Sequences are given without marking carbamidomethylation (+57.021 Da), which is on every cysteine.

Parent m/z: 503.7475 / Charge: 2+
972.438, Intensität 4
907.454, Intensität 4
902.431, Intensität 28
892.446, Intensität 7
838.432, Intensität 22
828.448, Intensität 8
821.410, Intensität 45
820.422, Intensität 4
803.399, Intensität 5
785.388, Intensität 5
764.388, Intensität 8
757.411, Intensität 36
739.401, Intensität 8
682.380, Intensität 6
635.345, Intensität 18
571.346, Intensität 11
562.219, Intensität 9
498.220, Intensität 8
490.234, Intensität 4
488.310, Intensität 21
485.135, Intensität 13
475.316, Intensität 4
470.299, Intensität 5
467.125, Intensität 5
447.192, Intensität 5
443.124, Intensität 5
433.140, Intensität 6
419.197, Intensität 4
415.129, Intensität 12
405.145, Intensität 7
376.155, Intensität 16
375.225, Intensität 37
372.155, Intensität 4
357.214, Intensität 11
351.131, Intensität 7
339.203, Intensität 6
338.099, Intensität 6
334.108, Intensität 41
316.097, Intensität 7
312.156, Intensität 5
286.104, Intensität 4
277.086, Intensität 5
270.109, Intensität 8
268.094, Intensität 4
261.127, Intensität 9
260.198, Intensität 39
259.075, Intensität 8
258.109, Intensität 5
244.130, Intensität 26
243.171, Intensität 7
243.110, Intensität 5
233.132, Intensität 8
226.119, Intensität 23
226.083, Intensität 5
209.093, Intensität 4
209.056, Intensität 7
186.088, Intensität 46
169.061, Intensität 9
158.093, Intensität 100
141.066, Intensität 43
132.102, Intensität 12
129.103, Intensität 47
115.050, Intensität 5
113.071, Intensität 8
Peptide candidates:
1. NAGEM(ox)IDKL, 0.99
Molecular formula: C41H71N11O16S
Backbone bonds with an ion: 8 of 8
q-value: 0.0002
Organism: Caenorhabditis elegans
Neutral mass: 1005.480 Da
Order not fixed by the main ion series: none
Peak identities:
132.102  y1+
158.093  a2+
169.061  b2-NH3+
186.088  b2+
226.083  b3-NH3+
233.132  M(ox)I-CO internal
243.110  b3+
243.171  y2-NH3+
244.130  DK internal
258.109  AGE internal
259.075  EM(ox)-H2O internal
260.198  y2+
261.127  M(ox)I internal
277.086  EM(ox) internal
316.097  GEM(ox)-H2O internal
334.108  GEM(ox) internal
357.214  y3-H2O+
372.155  b4+
375.225  y3+
376.155  M(ox)ID internal
405.145  AGEM(ox) internal
447.192  GEM(ox)I internal
470.299  y4-H2O+
488.310  y4+
571.346  y5-CH4SO+
635.345  y5+
757.411  y7-CH4SO+
764.388  y6+
803.399  y7-H2O+
821.410  y7+
828.448  y8-CH4SO+
892.446  y8+

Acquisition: The sample is from Caenorhabditis elegans. The sample: strain: syp-4::ha(ie29); gfp::cosa-1(meIs8); genotype: HA-tagged SYP-4, GFP-tagged COSA-1; material: meiotic nuclei from germline; time: young adult (48 hours after L1); medium: peptone-enriched nematode growth medium with E. coli OP50; treatment: bait: anti-HA antibody (SYP-4::HA); extract: anti-HA immunoprecipitation, in-gel digestion. Enzymatic digestion was performed using chymotrypsin.